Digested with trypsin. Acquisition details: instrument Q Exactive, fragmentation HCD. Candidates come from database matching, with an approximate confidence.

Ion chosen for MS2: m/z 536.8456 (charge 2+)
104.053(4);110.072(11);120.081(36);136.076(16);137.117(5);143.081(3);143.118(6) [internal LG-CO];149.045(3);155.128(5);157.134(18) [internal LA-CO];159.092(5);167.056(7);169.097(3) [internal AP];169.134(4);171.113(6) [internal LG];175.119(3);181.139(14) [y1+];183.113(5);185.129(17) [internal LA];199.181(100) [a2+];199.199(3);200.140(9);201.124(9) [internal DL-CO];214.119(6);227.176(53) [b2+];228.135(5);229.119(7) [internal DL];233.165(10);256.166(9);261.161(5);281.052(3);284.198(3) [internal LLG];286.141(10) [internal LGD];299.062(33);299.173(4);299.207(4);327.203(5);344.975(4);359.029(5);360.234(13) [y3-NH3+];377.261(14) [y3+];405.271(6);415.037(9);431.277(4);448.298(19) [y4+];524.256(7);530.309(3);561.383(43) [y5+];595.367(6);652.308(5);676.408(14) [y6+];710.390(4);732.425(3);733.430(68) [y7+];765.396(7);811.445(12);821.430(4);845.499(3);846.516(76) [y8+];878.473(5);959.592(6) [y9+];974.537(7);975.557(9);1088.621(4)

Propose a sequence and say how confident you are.
LLLGDLAPVR(+6.02)
ID confidence: almost certain
Also possible: none close

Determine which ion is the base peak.
m/z 199.181, ion a2+, the first 2 residues (LL), charge 1+, minus CO.